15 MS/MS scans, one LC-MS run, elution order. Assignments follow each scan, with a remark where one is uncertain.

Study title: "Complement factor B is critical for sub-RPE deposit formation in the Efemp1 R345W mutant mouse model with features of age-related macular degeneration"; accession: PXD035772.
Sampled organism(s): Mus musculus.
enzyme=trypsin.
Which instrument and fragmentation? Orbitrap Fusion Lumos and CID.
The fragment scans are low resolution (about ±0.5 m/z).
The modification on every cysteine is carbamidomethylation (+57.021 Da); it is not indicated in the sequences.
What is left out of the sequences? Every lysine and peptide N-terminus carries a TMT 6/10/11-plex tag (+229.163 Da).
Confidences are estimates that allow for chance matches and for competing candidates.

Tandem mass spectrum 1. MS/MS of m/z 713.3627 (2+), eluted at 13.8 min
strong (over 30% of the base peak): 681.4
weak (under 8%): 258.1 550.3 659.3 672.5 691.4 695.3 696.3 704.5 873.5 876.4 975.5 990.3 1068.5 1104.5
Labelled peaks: 550.3 -> y(4) | 876.4 -> b(6) | 975.5 -> b(7) +V | 1104.5 -> b(8) +E | 704.5 -> prec-H2O^2
Suggested sequence: QTSTQTVEM(+15.99)R (0.90)
Precursor mass error: -1.7 ppm; Explained intensity: 10%; Order not fixed by the main ion series: Q1-T6, M9-R10

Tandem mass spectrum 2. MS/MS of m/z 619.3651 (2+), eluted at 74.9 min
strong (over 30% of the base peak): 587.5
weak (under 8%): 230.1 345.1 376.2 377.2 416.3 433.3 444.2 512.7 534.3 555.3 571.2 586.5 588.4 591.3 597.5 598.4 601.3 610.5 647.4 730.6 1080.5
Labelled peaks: 376.2 -> y(1) +K | 433.3 -> y(2) +G | 534.3 -> y(3) +T | 345.1 -> b(1) +D | 444.2 -> b(2) +V | 591.3 -> b(3) +M(+15.99) | 610.5 -> prec-H2O^2
Suggested sequence: DVM(+15.99)ITGK (0.90)
Precursor mass error: +0.2 ppm; Explained intensity: 11%; Order not fixed by the main ion series: none

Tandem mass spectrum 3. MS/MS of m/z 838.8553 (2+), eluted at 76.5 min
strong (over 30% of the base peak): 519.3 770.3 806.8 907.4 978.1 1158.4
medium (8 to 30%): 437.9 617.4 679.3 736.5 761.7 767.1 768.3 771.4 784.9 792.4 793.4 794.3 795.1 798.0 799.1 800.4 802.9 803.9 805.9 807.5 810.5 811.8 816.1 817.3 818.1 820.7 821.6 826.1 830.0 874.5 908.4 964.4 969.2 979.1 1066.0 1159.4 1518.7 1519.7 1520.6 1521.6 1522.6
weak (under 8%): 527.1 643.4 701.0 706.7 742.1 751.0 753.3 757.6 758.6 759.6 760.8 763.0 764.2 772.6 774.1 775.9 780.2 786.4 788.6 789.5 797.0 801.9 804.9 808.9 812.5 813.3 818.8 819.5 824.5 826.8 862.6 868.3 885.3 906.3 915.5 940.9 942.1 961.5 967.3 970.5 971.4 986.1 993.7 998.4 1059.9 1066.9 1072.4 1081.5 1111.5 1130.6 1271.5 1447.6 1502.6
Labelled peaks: 770.3 -> y(6) | 885.3 -> y(7) +D | 998.4 -> y(8) +I | 1158.4 -> y(9) +C | 519.3 -> b(3) +SSD | 679.3 -> b(4) +C | 792.4 -> b(5) +I | 907.4 -> b(6) +D | 964.4 -> b(7) +G | 1111.5 -> b(8) +F | 1271.5 -> b(9) +C | 1502.6 -> b(11) +CA | 753.3 -> y(6)-NH3 | 868.3 -> y(7)-NH3 | 830.0 -> prec-H2O^2 | 771.4 -> y(6) 13C | 908.4 -> b(6) 13C | 1159.4 -> y(9) 13C
Suggested sequence: SSDCIDGFCCAR (0.99)
Precursor mass error: +0.3 ppm; Explained intensity: 32%; Protein's organism: Mus musculus; Order not fixed by the main ion series: S1-D3, C10-A11

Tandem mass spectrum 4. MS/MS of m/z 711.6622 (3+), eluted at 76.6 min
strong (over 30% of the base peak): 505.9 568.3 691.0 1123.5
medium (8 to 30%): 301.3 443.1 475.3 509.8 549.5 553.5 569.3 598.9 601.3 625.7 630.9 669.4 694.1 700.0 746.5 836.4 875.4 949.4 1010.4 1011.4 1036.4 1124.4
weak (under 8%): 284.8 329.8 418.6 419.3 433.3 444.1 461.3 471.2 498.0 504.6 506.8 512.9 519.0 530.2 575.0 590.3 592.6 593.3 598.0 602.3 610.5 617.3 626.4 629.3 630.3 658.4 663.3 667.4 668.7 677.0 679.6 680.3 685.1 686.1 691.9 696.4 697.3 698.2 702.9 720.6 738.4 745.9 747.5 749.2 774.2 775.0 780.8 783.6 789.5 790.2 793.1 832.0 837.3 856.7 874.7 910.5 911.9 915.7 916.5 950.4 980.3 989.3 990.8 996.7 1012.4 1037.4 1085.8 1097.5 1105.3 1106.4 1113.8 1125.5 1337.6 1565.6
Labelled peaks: 471.2 -> y(4) | 568.3 -> y(5) +P | 696.4 -> y(6) +Q | 1010.4 -> y(9) +PGC | 505.9 -> y(9)^2 | 1097.5 -> y(10) +S | 549.5 -> y(10)^2 | 590.3 -> b(3) +EAC | 836.4 -> b(5) +MD | 949.4 -> b(6) +I | 475.3 -> b(6)^2 | 1036.4 -> b(7) +S | 1123.5 -> b(8) +S | 1565.6 -> b(12) | 553.5 -> b(8)-H2O^2 | 569.3 -> y(5) 13C | 697.3 -> y(6) 13C | 837.3 -> b(5) 13C | 950.4 -> b(6) 13C | 1037.4 -> b(7) 13C | 1124.4 -> b(8) 13C
Suggested sequence: EACMDISSPGCQPPAQR (0.99)
Precursor mass error: -0.2 ppm; Explained intensity: 36%; Order not fixed by the main ion series: E1-C3, M4-D5, P9-C11, P14-R17

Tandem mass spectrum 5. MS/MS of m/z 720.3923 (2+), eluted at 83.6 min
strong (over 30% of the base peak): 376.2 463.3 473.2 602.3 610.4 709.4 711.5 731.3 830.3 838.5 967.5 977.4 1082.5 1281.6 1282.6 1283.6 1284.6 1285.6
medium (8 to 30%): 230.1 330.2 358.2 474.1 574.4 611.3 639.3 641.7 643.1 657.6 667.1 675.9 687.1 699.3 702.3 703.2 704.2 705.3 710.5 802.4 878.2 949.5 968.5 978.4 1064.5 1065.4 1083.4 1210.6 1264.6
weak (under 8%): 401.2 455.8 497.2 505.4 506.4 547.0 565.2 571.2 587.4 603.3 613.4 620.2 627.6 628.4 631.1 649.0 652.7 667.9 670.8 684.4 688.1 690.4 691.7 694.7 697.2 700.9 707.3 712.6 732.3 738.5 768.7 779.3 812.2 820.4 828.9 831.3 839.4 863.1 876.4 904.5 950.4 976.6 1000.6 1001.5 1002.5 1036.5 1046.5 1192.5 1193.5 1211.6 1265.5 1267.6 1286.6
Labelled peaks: 376.2 -> y(1) +K | 463.3 -> y(2) +S | 610.4 -> y(3) +F | 709.4 -> y(4) +V | 838.5 -> y(5) +E | 967.5 -> y(6) +E | 1082.5 -> y(7) +D | 358.2 -> b(1) +Q | 473.2 -> b(2) +D | 602.3 -> b(3) +E | 731.3 -> b(4) +E | 830.3 -> b(5) +V | 977.4 -> b(6) +F | 1064.5 -> b(7) +S | 820.4 -> y(5)-H2O | 1046.5 -> b(7)-H2O | 330.2 -> a(1) | 574.4 -> a(3) | 802.4 -> a(5) | 1036.5 -> a(7) | 949.5 -> y(6)-H2O or a(6) | 711.5 -> prec-H2O^2 | 474.1 -> b(2) 13C | 603.3 -> b(3) 13C | 611.3 -> y(3) 13C | 710.5 -> y(4) 13C | 732.3 -> b(4) 13C | 831.3 -> b(5) 13C | 839.4 -> y(5) 13C | 968.5 -> y(6) 13C | 978.4 -> b(6) 13C | 1065.4 -> b(7) 13C | 1083.4 -> y(7) 13C
Suggested sequence: QDEEVFSK (0.99)
Precursor mass error: -0.6 ppm; Explained intensity: 55%; Protein's organism: Mus musculus; Order not fixed by the main ion series: none

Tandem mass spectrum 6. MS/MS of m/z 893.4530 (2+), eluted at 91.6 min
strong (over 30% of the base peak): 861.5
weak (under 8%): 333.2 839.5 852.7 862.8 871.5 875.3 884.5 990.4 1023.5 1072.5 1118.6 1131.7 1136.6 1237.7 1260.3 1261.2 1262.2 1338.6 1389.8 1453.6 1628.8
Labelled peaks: 333.2 -> y(3) +SAR | 990.4 -> b(7) | 1453.6 -> b(11)
Suggested sequence: AM(+15.99)TTLNIQYGDSAR (0.90)
Precursor mass error: -0.9 ppm; Explained intensity: 5%; Protein's organism: Mus musculus; Order not fixed by the main ion series: A1-I7, Q8-D11, S12-R14

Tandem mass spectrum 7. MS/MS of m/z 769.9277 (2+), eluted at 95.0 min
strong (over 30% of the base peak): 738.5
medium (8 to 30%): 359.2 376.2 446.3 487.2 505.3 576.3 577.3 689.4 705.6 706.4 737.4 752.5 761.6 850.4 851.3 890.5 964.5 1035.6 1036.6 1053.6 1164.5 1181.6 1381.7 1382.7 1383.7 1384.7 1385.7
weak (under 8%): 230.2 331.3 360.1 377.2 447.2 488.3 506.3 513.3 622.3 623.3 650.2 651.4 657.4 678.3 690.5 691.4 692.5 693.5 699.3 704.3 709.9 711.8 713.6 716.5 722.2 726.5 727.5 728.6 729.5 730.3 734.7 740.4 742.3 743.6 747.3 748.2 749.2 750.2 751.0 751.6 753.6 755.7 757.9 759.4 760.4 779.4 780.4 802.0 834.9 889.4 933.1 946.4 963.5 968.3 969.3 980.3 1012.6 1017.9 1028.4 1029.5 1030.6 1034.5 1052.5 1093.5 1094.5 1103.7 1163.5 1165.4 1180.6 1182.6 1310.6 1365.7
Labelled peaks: 376.2 -> y(1) +K | 505.3 -> y(2) +E | 576.3 -> y(3) +A | 689.4 -> y(4) +I | 760.4 -> y(5) +A | 889.4 -> y(6) +E | 1052.5 -> y(7) +Y | 1180.6 -> y(8) +Q | 359.2 -> b(1) +E | 487.2 -> b(2) +Q | 650.2 -> b(3) +Y | 779.4 -> b(4) +E | 850.4 -> b(5) +A | 963.5 -> b(6) +I | 742.3 -> y(5)-H2O | 1035.6 -> y(7)-NH3 | 946.4 -> b(6)-NH3 | 331.3 -> a(1) | 622.3 -> a(3) | 360.1 -> b(1) 13C | 377.2 -> y(1) 13C | 1036.6 -> y(7)-NH3 13C
Suggested sequence: EQYEAIAEK (0.70) / EQYEALAEK (0.30)
Mass alone cannot separate the I and L versions.

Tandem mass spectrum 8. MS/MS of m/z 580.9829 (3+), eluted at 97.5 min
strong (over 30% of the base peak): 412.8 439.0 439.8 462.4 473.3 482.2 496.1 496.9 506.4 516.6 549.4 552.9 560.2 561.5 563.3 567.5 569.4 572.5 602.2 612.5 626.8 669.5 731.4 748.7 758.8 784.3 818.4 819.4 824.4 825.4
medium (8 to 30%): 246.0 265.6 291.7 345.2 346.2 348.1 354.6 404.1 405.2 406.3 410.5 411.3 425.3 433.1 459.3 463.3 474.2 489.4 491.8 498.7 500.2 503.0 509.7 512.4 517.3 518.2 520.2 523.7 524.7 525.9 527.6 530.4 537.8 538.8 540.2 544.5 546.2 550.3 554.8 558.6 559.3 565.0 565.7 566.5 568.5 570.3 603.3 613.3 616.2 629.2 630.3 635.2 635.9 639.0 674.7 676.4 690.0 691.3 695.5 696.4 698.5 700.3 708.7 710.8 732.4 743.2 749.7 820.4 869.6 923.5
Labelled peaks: 246.0 -> y(2) +AR | 345.2 -> y(3) +V | 473.3 -> y(4) +Q | 602.2 -> y(5) +E | 731.4 -> y(6) +E | 818.4 -> y(7) +S | 459.3 -> y(8)^2 +V | 523.7 -> y(9)^2 +E | 695.5 -> b(5) | 824.4 -> b(6) +E | 923.5 -> b(7) +V | 462.4 -> b(7)^2 | 748.7 -> b(12)^2 | 784.3 -> b(13)^2 +A | 474.2 -> y(4) 13C | 732.4 -> y(6) 13C
Suggested sequence: ASPPLEVSEEQVAR (0.90)
Precursor mass error: +0.7 ppm; Explained intensity: 22%; Protein's organism: Mus musculus; Order not fixed by the main ion series: A1-L5

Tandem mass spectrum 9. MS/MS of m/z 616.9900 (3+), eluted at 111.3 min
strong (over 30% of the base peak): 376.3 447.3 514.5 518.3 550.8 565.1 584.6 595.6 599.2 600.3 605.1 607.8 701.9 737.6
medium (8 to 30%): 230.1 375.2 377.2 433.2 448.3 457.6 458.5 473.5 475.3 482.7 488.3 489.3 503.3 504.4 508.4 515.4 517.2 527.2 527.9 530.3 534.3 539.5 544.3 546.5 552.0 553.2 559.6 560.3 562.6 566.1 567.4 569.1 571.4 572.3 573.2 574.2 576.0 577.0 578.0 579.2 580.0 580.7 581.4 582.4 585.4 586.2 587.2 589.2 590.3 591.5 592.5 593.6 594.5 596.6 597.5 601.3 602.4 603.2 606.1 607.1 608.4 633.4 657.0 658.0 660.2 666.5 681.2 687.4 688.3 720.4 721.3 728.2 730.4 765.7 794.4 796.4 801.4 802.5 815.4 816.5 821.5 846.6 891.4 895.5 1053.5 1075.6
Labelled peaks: 376.3 -> y(1) +K | 447.3 -> y(2) +A | 518.3 -> y(3) +A | 633.4 -> y(4) +D | 796.4 -> y(5) +Y | 592.5 -> y(10)^2 | 730.4 -> y(12)^2 +YL | 794.4 -> b(5) | 895.5 -> b(6) +T | 1053.5 -> b(8) +SA | 527.2 -> b(8)^2 | 701.9 -> b(11)^2 +YDA | 737.6 -> b(12)^2 +A | 666.5 -> b(10)^2 or b(3) | 377.2 -> y(1) 13C
Suggested sequence: CYLGATSAYDAAK (0.90)
Precursor mass error: -0.6 ppm; Explained intensity: 29%; Protein's organism: Mus musculus; Order not fixed by the main ion series: Y2-L3, G4-A5, S7-A8

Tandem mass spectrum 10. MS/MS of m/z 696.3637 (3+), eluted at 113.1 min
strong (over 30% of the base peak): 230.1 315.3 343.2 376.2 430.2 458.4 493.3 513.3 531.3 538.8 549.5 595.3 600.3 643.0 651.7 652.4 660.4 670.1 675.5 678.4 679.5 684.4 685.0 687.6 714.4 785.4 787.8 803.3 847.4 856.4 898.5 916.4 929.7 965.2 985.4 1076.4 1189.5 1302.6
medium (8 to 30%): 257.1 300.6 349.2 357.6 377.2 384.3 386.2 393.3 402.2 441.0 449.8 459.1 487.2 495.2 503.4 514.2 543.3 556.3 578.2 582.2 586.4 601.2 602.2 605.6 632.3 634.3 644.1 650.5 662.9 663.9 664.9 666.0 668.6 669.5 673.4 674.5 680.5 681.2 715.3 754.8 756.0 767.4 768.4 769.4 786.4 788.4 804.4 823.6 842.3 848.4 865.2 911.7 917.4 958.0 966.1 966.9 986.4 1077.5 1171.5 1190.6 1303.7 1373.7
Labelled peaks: 376.2 -> y(1) +K | 513.3 -> y(2) +H | 257.1 -> y(2)^2 | 600.3 -> y(3) +S | 300.6 -> y(3)^2 | 714.4 -> y(4) +N | 785.4 -> y(5) +A | 898.5 -> y(6) +L | 643.0 -> y(9)^2 +ICL | 803.3 -> b(6) | 916.4 -> b(7) +I | 1076.4 -> b(8) +C | 538.8 -> b(8)^2 | 1189.5 -> b(9) +L | 595.3 -> b(9)^2 | 1302.6 -> b(10) +L | 651.7 -> b(10)^2 | 1373.7 -> b(11) +A | 687.6 -> b(11)^2 | 787.8 -> b(13)^2 +NS | 856.4 -> b(14)^2 +H | 767.4 -> y(5)-H2O | 768.4 -> y(5)-NH3 | 678.4 -> b(11)-H2O^2 | 449.8 -> y(6)^2 or b(7)-H2O^2 | 586.4 -> y(8)^2 or b(9)-H2O^2 | 1171.5 -> y(8) or b(9)-H2O | 377.2 -> y(1) 13C | 514.2 -> y(2) 13C | 715.3 -> y(4) 13C | 769.4 -> y(5)-NH3 13C | 786.4 -> y(5) 13C | 804.4 -> b(6) 13C | 917.4 -> b(7) 13C | 1077.5 -> b(8) 13C | 1190.6 -> b(9) 13C | 1303.7 -> b(10) 13C
Suggested sequence: PGGCSDICLLANSHK (0.90) / AGEEHYNCISALHK (0.05)
Different peptides fit this precursor.
Precursor mass error: -0.6 ppm; Explained intensity: 46%; Order not fixed by the main ion series: P1-D6

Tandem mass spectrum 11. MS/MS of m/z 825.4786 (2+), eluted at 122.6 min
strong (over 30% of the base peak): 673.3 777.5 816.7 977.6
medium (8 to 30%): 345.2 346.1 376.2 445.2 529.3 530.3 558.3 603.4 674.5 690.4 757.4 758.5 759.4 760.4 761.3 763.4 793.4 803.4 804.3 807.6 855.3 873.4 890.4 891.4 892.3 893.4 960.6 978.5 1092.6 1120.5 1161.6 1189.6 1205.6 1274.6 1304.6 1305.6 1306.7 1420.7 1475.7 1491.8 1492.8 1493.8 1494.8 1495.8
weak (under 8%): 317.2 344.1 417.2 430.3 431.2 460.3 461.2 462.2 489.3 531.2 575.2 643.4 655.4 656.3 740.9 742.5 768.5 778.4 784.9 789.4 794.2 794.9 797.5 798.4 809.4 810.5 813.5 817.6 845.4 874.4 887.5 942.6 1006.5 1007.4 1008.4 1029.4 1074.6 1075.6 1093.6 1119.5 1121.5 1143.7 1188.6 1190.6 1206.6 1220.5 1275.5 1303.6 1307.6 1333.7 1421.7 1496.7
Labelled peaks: 376.2 -> y(1) +K | 489.3 -> y(2) +I | 603.4 -> y(3) +N | 690.4 -> y(4) +S | 777.5 -> y(5) +S | 890.4 -> y(6) +I | 977.6 -> y(7) +S | 1092.6 -> y(8) +D | 1205.6 -> y(9) +L | 1306.7 -> y(10) +T | 344.1 -> b(1) +N | 445.2 -> b(2) +T | 558.3 -> b(3) +L | 673.3 -> b(4) +D | 760.4 -> b(5) +S | 873.4 -> b(6) +I | 1161.6 -> b(9) +SSN | 1274.6 -> b(10) +I | 759.4 -> y(5)-H2O | 1074.6 -> y(8)-H2O | 1075.6 -> y(8)-NH3 | 1188.6 -> y(9)-NH3 | 655.4 -> b(4)-H2O | 656.3 -> b(4)-NH3 | 417.2 -> a(2) | 530.3 -> a(3) | 845.4 -> a(6) | 960.6 -> b(7) or y(7)-NH3 | 816.7 -> prec-H2O^2 | 674.5 -> b(4) 13C | 761.3 -> b(5) 13C | 778.4 -> y(5) 13C | 874.4 -> b(6) 13C | 978.5 -> y(7) 13C | 1093.6 -> y(8) 13C | 1206.6 -> y(9) 13C | 1275.5 -> b(10) 13C | 1307.6 -> y(10) 13C
Suggested sequence: NTLDSISSNIK (0.99)
Precursor mass error: +1.5 ppm; Explained intensity: 54%; Protein's organism: Mus musculus; Order not fixed by the main ion series: none

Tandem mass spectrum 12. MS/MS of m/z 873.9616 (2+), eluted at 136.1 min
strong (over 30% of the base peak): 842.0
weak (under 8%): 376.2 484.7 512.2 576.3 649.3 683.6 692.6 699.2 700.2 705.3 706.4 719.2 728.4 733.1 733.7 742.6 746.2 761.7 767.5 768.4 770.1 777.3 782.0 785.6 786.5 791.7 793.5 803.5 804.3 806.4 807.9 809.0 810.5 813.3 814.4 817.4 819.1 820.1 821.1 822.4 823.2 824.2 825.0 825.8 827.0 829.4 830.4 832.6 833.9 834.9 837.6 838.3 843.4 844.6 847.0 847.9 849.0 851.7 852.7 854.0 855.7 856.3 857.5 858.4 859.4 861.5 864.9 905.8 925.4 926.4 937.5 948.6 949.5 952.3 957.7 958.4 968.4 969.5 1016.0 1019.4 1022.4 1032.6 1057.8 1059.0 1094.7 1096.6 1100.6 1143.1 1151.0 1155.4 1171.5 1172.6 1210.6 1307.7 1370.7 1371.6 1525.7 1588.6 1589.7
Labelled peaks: 376.2 -> y(1) +K | 937.5 -> y(6) | 1100.6 -> y(7) +Y | 810.5 -> b(5) | 925.4 -> b(6) +D | 1371.6 -> b(10) | 864.9 -> prec-H2O^2 | 926.4 -> b(6) 13C
Suggested sequence: M(+15.99)AQAYDFALDK (0.90)
Precursor mass error: +1.3 ppm; Explained intensity: 8%; Protein's organism: Mus musculus; Order not fixed by the main ion series: M1-A4, F7-D10

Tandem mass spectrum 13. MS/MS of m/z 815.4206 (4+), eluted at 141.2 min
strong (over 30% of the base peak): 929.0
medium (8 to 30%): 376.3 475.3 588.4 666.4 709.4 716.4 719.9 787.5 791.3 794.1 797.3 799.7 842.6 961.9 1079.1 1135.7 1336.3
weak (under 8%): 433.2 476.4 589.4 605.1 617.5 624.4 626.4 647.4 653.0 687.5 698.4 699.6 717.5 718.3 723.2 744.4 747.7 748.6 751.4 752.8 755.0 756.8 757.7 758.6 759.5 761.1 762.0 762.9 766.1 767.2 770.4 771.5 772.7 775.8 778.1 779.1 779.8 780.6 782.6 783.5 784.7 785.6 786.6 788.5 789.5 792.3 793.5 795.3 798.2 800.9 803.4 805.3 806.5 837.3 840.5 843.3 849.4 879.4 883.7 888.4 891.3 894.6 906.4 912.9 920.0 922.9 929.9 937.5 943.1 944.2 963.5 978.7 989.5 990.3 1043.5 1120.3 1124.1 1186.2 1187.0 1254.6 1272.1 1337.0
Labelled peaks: 376.3 -> y(1) +K | 475.3 -> y(2) +V | 588.4 -> y(3) +I | 716.4 -> y(4) +Q | 787.5 -> y(5) +A | 989.5 -> y(7) +TT | 803.4 -> b(3) +KTD | 709.4 -> b(9)^2 | 906.4 -> b(12)^2 +CSM(+15.99) | 1043.5 -> b(14)^2 +CN | 1079.1 -> b(15)^2 +A | 1135.7 -> b(16)^2 +L | 1272.1 -> b(19)^2 +TTA | 1336.3 -> b(20)^2 +Q | 929.0 -> b(21)^3 +I | 698.4 -> y(4)-H2O | 476.4 -> y(2) 13C | 589.4 -> y(3) 13C | 717.5 -> y(4) 13C | 788.5 -> y(5) 13C | 990.3 -> y(7) 13C
Suggested sequence: KTDDDAEAICSM(+15.99)CNALTTAQIVK (0.99)
Precursor mass error: -0.5 ppm; Explained intensity: 41%; Protein's organism: Mus musculus; Order not fixed by the main ion series: K1-D3, D4-I9, C10-M12, C13-N14

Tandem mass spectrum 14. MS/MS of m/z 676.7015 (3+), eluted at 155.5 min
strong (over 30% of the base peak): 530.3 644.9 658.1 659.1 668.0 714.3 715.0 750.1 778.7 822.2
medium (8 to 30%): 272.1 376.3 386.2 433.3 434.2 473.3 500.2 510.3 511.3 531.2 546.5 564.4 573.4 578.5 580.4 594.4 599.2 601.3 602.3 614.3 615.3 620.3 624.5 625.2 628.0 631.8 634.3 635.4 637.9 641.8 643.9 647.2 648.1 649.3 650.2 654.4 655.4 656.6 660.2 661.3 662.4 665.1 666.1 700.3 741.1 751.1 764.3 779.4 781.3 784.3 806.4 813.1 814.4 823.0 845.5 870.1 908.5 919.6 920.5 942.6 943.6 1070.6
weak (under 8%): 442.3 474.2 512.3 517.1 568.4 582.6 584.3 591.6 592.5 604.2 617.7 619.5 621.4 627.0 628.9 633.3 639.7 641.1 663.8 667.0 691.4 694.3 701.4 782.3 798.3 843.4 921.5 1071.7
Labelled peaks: 272.1 -> y(2) +PR | 386.2 -> y(3) +N | 473.3 -> y(4) +S | 530.3 -> y(5) +G | 601.3 -> y(6) +A | 714.3 -> y(7) +L | 715.0 -> y(14)^2 | 442.3 -> b(2) +LV | 942.6 -> b(7) | 1070.6 -> b(9) +GA | 658.1 -> b(11)^2 +DE | 750.1 -> b(13)^2 +LA | 778.7 -> b(14)^2 +G | 822.2 -> b(15)^2 +S | 531.2 -> y(5) 13C | 602.3 -> y(6) 13C | 1071.7 -> b(9) 13C
Suggested sequence: LVASTLQGADELAGSNPR (0.99)
Precursor mass error: -1.2 ppm; Explained intensity: 34%; Protein's organism: Mus musculus; Order not fixed by the main ion series: L1-V2, A3-S4, T5-Q7, G8-A9, D10-E11, P17-R18

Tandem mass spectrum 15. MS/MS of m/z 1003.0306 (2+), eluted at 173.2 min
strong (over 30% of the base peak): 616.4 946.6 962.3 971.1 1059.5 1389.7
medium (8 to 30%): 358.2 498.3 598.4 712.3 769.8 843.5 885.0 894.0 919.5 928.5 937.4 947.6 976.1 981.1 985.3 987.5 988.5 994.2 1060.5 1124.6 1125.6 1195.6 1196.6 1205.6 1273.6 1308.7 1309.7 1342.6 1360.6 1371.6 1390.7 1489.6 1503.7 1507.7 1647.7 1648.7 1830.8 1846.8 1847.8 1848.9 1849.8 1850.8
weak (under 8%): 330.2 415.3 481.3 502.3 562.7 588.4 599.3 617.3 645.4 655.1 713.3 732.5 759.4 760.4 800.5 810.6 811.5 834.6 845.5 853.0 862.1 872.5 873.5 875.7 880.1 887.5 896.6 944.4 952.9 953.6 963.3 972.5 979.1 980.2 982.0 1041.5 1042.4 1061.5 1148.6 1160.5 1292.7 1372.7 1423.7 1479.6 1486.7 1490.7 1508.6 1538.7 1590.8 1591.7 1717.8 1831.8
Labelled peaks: 498.3 -> y(4) | 645.4 -> y(5) +F | 732.5 -> y(6) +S | 845.5 -> y(7) +L | 946.6 -> y(8) +T | 1148.6 -> y(10) +SD | 1205.6 -> y(11) +G | 1292.7 -> y(12) +S | 1389.7 -> y(13) +P | 1503.7 -> y(14) +N | 1590.8 -> y(15) +S | 1647.7 -> y(16) +G | 358.2 -> b(1) +Q | 415.3 -> b(2) +G | 502.3 -> b(3) +S | 616.4 -> b(4) +N | 800.5 -> b(6) +PS | 944.4 -> b(8) +GS | 1059.5 -> b(9) +D | 1160.5 -> b(10) +T | 1273.6 -> b(11) +L | 1360.6 -> b(12) +S | 1507.7 -> b(13) +F | 1717.8 -> b(15) +PL | 1830.8 -> b(16) +L | 481.3 -> y(4)-NH3 | 928.5 -> y(8)-H2O | 1486.7 -> y(14)-NH3 | 1041.5 -> b(9)-H2O | 1042.4 -> b(9)-NH3 | 1342.6 -> b(12)-H2O | 1489.6 -> b(13)-H2O | 330.2 -> a(1) | 588.4 -> a(4) | 994.2 -> prec-H2O^2 | 617.3 -> b(4) 13C | 947.6 -> y(8) 13C | 1060.5 -> b(9) 13C | 1390.7 -> y(13) 13C | 1508.6 -> b(13) 13C | 1591.7 -> y(15) 13C | 1648.7 -> y(16) 13C | 1831.8 -> b(16) 13C
Suggested sequence: QGSNPSGSDTLSFPLLR (0.99)
Precursor mass error: -0.6 ppm; Explained intensity: 50%; Protein's organism: Mus musculus; Order not fixed by the main ion series: P14-L15